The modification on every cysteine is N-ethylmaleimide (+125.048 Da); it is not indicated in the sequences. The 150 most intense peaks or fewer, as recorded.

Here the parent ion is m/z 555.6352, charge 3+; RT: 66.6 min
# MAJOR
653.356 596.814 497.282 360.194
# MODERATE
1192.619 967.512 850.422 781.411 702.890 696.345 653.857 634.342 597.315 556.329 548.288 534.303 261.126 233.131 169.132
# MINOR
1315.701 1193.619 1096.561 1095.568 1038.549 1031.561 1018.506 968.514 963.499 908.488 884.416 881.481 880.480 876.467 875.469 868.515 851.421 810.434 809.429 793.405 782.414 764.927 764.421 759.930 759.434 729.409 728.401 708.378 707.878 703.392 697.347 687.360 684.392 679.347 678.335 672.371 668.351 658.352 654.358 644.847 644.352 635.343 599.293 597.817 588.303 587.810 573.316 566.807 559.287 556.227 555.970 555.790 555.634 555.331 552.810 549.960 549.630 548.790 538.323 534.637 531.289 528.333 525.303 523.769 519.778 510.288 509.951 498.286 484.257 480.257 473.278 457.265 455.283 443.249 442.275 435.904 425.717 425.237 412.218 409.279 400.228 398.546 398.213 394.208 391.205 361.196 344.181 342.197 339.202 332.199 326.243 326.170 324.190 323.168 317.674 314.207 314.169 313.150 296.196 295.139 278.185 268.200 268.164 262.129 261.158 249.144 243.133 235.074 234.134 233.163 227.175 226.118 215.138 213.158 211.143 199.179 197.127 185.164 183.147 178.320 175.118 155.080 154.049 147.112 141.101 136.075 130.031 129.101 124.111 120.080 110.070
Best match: M(ox)LVLPGASVFHPPQR
Est. probability: 99%
Close rivals: none
Modifications: oxidation on M1; Calculated monoisotopic mass: 1663.8868 Da; Bonds covered: 13 of 14; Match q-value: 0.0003; Neutral mass: 1663.884 Da; Order not fixed by the main ion series: P13-Q14
Annotation:
110.070: immonium H
120.080: immonium F
155.080: internal PG
175.118: y1
183.147: internal LP-28
185.164: internal LV-28
197.127: b2-64
211.143: internal LP
213.158: internal LV
226.118: internal PQ
233.131: a2
234.134: a2+i
249.144: y4^2
261.126: b2
262.129: b2+i
268.164: internal LPG
296.196: b3-64
313.150: internal PGAS
317.674: y5^2
323.168: internal PPQ
326.243: internal LVL
332.199: a3
339.202: internal LPGA
360.194: b3
361.196: b3+i
391.205: y6^2
400.228: y3
409.279: b4-64
412.218: internal PGASV
435.904: y12^3
473.278: b4
480.257: y4-17
484.257: y8^2
497.282: y4
498.286: y4+i
519.778: y9^2
534.303: precursor-64^3
534.637: precursor-64^3+i
548.288: y10^2
548.790: y10^2+i
549.630: precursor-18^3
549.960: precursor-17^3
555.634: precursor^3
555.970: precursor^3+i
559.287: internal PGASVF
587.810: y11-18^2
588.303: y11-17^2
596.814: y11^2
597.315: y11^2+i
597.817: y11^2+2i
634.342: y5
635.343: y5+i
644.352: y12-18^2
653.356: y12^2
653.857: y12^2+i
654.358: y12^2+2i
702.890: y13^2
703.392: y13^2+i
759.434: y14^2
759.930: y14^2+i
781.411: y6
782.414: y6+i
880.480: y7
881.481: y7+i
967.512: y8
968.514: y8+i
1031.561: b10
1038.549: y9
1095.568: y10
1192.619: y11
1193.619: y11+i

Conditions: Species in the dataset: Yarrowia lipolytica and Rhodotorula toruloides. Recorded for this sample: strain: IFO0880; material: cells; method: label-free data-dependent acquisition, Orbitrap Fusion Lumos. The digesting enzyme was trypsin. Fragmentation used: HCD.